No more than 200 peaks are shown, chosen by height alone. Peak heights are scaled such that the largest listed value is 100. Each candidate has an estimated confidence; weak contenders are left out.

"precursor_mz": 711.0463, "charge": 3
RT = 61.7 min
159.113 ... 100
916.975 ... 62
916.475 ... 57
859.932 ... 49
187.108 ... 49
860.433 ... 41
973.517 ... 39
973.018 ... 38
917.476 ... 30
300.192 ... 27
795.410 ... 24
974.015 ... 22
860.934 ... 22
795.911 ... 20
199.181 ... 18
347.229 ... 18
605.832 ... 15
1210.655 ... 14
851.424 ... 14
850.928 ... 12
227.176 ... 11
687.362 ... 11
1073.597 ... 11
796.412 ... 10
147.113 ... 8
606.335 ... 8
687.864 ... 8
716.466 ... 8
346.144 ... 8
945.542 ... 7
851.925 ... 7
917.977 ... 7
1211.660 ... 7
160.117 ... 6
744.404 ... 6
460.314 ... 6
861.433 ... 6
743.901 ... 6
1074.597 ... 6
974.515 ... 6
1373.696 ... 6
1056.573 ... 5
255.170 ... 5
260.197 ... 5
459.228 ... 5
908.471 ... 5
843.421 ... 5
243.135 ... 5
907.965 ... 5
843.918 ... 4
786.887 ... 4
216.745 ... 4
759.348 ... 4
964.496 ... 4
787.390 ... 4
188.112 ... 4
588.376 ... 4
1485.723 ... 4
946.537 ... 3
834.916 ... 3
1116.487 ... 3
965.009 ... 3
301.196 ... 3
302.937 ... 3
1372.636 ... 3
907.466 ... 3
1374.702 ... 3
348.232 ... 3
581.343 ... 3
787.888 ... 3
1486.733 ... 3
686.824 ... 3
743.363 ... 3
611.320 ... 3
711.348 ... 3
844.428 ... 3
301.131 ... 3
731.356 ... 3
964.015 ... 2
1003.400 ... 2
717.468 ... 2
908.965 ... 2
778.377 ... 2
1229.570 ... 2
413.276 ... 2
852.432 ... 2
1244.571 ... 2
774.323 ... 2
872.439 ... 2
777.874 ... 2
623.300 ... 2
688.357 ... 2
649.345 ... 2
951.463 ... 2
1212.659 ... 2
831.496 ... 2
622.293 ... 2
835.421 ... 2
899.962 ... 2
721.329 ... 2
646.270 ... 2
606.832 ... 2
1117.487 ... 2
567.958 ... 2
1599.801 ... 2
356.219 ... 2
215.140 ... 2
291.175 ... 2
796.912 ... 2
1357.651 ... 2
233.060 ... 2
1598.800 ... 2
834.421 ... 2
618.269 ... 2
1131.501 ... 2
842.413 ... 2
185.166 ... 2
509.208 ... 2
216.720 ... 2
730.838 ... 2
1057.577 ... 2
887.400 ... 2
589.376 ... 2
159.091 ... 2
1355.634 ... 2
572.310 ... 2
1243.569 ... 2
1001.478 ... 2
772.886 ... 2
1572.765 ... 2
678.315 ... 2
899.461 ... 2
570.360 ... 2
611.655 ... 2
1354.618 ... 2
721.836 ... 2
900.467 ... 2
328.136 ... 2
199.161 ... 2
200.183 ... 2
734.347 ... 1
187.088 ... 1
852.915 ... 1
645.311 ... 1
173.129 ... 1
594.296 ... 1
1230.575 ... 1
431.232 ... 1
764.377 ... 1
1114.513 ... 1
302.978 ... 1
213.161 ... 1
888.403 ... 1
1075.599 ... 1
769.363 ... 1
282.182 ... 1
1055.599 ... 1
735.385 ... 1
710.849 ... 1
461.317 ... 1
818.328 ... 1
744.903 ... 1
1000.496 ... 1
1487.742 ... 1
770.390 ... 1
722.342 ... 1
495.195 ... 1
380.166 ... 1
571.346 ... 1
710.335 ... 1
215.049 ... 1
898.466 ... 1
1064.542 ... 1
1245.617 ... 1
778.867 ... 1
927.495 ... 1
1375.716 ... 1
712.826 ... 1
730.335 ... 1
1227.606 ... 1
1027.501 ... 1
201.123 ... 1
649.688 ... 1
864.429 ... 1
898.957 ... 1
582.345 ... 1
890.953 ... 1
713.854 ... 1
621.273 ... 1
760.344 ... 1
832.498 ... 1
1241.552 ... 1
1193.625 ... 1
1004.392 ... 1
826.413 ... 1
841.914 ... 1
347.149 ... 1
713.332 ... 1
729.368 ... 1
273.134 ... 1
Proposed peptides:
* SVILECLYHQNDKQISIK - 99%
Molecular formula: C94H155N25O29S
Calculated mass: 2130.1143 Da
Error: +1.3 ppm
Intensity explained: 81%
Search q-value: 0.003
Measured neutral mass: 2130.117 Da
Assignments: 147.113 [y1], 260.197 [y2], 347.229 [y3], 460.314 [y4], 588.376 [y5], 716.466 [y6], 831.496 [y7], 945.542 [y8], 1073.597 [y9], 1210.655 [y10], 605.832 [y10^2], 687.362 [y11^2], 743.901 [y12^2], 795.410 [y13^2], 859.932 [y14^2], 916.475 [y15^2], 611.320 [y15^3], 973.018 [y16^2], 187.108 [b2], 300.192 [b3], 413.276 [b4], 570.360 [y5-H2O], 571.346 [y5-NH3], 1056.573 [y9-NH3], 1193.625 [y10-NH3], 735.385 [y12-NH3^2], 850.928 [y14-H2O^2], 907.466 [y15-H2O^2], 907.965 [y15-NH3^2], 964.015 [y16-H2O^2], 964.496 [y16-NH3^2], 282.182 [b3-H2O], 159.113 [a2], 173.129 [int IS-CO], 185.166 [int VI-CO], 199.181 [int IL-CO], 201.123 [int IS], 213.161 [int VI], 215.049 [int EC-H2O], 215.140 [int LE-CO], 227.176 [int IL], 233.060 [int EC], 243.135 [int LE], 273.134 [int YH-CO], 301.131 [int YH], 346.144 [int LEC], 356.219 [int ILE], 380.166 [int CLY], 459.228 [int ILEC], 495.195 [int HQND], 509.208 [int ECLY], 160.117 [a2 13C], 188.112 [b2 13C], 200.183 [int IL-CO 13C], 301.196 [b3 13C], 347.149 [int LEC 13C], 348.232 [y3 13C], 461.317 [y4 13C], 589.376 [y5 13C], 606.335 [y10^2 13C], 606.832 [y10^2 13C2], 611.655 [y15^3 13C], 687.864 [y11^2 13C], 717.468 [y6 13C], 744.404 [y12^2 13C], 744.903 [y12^2 13C2], 795.911 [y13^2 13C], 796.412 [y13^2 13C2], 796.912 [y13^2 13C3], 832.498 [y7 13C], 851.424 [y14-H2O^2 13C], 851.925 [y14-H2O^2 13C2], 852.432 [y14-H2O^2 13C3], 860.433 [y14^2 13C], 860.934 [y14^2 13C2], 861.433 [y14^2 13C3], 908.471 [y15-NH3^2 13C], 908.965 [y15-NH3^2 13C2], 916.975 [y15^2 13C], 917.476 [y15^2 13C2], 917.977 [y15^2 13C3], 946.537 [y8 13C], 973.517 [y16^2 13C], 974.015 [y16^2 13C2], 974.515 [y16^2 13C3], 1057.577 [y9-NH3 13C], 1074.597 [y9 13C], 1075.599 [y9 13C2], 1211.660 [y10 13C], 1212.659 [y10 13C2]

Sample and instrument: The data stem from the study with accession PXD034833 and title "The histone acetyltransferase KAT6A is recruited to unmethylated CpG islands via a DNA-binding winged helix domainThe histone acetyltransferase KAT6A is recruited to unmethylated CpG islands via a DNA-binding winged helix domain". Derived from Homo sapiens. Affinity purification–mass spectrometry to identify interaction partners of the histone acetyltransferase KAT6A. FLAG-HA-tagged wild-type KAT6A, a winged helix WH1 KQ-AA DNA-binding mutant and a FLAG-HA-GFP control were stably expressed in HEK293 cells and immunoprecipitated, in biological triplicates. The sample: strain: HEK293; material: cells; extract: FLAG immunoprecipitation. Digested with trypsin. Measured on Q Exactive HF (HCD).